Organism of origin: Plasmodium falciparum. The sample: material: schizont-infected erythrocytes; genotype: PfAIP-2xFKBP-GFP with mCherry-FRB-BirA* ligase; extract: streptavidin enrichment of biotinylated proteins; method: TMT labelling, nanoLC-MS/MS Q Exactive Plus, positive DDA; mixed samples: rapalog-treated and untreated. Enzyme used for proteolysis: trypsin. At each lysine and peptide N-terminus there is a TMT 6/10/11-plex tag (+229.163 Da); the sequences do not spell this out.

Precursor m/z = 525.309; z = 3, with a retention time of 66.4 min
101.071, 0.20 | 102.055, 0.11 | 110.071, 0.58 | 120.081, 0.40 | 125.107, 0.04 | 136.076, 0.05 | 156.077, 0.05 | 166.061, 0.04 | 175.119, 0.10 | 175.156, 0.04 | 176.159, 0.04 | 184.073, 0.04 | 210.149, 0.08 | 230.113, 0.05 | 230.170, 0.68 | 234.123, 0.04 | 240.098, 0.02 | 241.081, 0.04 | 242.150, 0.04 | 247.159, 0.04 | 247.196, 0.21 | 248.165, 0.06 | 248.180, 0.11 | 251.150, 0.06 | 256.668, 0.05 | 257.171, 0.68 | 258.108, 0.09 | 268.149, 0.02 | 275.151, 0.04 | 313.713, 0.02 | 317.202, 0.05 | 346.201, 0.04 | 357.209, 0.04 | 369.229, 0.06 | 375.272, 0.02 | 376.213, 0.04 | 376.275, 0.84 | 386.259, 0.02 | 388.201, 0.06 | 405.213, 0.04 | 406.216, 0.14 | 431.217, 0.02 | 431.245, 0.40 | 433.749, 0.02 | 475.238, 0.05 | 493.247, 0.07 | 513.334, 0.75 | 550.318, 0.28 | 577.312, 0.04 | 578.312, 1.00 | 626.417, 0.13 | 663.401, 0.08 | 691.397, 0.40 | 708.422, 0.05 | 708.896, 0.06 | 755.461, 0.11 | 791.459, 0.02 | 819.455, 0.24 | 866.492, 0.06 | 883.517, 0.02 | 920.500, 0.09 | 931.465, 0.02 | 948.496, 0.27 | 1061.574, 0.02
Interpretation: SNFIQEIHK, 0.99
Modifications: only the fixed ones
Chemical formula: C66[13C]8H118N16[15N]2O19
Calculated monoisotopic mass: 1572.9030 Da
Share of listed intensity explained: 81%
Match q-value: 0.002
Organism: Plasmodium falciparum
Observed mass: 1572.905 Da
Order taken from the database: none
Fragment ions:
101.071 → immonium Q
102.055 → immonium E
110.071 → immonium H
120.081 → immonium F
230.113 → internal-QE-CO
230.170 → cleaved tag
240.098 → internal-QE-H2O
242.150 → internal-IQ
251.150 → internal-IH
257.171 → y2++
258.108 → internal-QE
313.713 → y3++
317.202 → b1
369.229 → y4-H2O++
376.275 → y1
431.245 → b2
433.749 → y5-NH3++
513.334 → y2
550.318 → a3
578.312 → b3
626.417 → y3
663.401 → a4
691.397 → b4
755.461 → y4
791.459 → a5
819.455 → b5
866.492 → y5-NH3
883.517 → y5
920.500 → a6
931.465 → b6-NH3
948.496 → b6
1061.574 → b7